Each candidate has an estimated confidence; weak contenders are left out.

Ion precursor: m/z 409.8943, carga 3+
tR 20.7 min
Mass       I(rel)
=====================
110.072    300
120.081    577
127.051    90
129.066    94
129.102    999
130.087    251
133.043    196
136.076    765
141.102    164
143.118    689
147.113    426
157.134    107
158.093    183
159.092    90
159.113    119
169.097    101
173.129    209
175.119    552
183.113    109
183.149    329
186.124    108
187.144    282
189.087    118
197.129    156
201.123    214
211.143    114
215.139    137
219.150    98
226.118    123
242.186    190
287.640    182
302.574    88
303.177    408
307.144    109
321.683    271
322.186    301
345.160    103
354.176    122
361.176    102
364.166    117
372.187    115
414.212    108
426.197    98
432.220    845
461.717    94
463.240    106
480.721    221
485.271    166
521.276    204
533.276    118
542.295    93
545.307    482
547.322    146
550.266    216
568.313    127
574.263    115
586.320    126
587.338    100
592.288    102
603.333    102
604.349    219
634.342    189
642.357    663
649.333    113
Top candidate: NKELTPIEQR
Confidence: 99%
Formula: C52H90N16O18
Theoretical neutral mass: 1226.6619 Da
Explained intensity: 29%
Backbone bonds with an ion: 7 of 9
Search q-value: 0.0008
Protein match: Apolipophorin (GEV33_014302, A0A8J6LD42)
Stretches of unproven order: N1-E3
Marked peaks: y1-NH3 158.093 | y1 175.119 | b2-NH3 226.118 | y2 303.177 | y5++ 321.683 | b3-H2O 354.176 | b3 372.187 | y3-H2O 414.212 | y3 432.220 | b4 485.271 | y4 545.307 | b5-H2O 568.313 | b5 586.320 | y5 642.357

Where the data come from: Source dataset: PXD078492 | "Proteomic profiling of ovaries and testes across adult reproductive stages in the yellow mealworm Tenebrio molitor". Sample from Tenebrio molitor. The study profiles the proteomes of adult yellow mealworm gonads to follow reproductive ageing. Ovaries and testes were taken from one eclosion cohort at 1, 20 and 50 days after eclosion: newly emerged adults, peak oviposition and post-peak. Sample details: material: ovary; time: 1 days post-eclosion. The digestion used trypsin. These are HCD spectra acquired on Q Exactive HF.